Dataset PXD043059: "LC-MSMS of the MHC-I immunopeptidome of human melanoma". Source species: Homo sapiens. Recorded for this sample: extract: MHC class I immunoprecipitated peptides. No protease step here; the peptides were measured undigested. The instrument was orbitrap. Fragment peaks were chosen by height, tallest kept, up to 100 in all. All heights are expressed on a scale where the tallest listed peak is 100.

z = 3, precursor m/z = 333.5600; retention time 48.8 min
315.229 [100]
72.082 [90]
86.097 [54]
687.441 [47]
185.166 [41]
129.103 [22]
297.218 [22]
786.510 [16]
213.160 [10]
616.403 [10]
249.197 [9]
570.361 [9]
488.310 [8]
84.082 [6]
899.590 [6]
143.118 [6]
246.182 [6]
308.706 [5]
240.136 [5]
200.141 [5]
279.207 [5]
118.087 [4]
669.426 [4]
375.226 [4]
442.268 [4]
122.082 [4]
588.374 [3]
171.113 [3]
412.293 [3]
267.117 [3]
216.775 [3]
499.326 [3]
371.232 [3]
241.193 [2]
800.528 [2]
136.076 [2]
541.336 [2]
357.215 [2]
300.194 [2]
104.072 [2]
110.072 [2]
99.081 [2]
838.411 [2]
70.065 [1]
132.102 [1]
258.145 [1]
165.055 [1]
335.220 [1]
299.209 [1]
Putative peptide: VLVAKIEKV (99%)
Modified residues: none; Molecular formula: C47H87N11O12; Monoisotopic mass: 997.6536 Da; Mass error: +4.6 ppm; Explained intensity: 64%; Source protein: Dedicator of cytokinesis protein 10 (DOCK10, Q96BY6); Species: Homo sapiens; Measured neutral mass: 997.658 Da
Matched peaks: 72.08 Imm-V | 84.08 Imm-K-NH3 | 86.10 Imm-L/I | 118.09 y1 | 143.12 internal VA-CO | 171.11 internal VA | 185.17 a2 | 200.14 internal AK | 213.16 b2 | 240.14 internal EK-H2O | 246.18 y2 | 258.15 internal EK | 299.21 internal VAK | 300.19 y5-NH3(2+) | 308.71 y5(2+) | 335.22 y6-H2O(2+) | 357.22 y3-H2O | 371.23 internal KIE | 375.23 y3 | 412.29 internal LVAK | 442.27 internal AKIE | 488.31 y4 | 499.33 internal KIEK | 616.40 y5 | 669.43 y6-H2O | 687.44 y6 | 786.51 y7 | 899.59 y8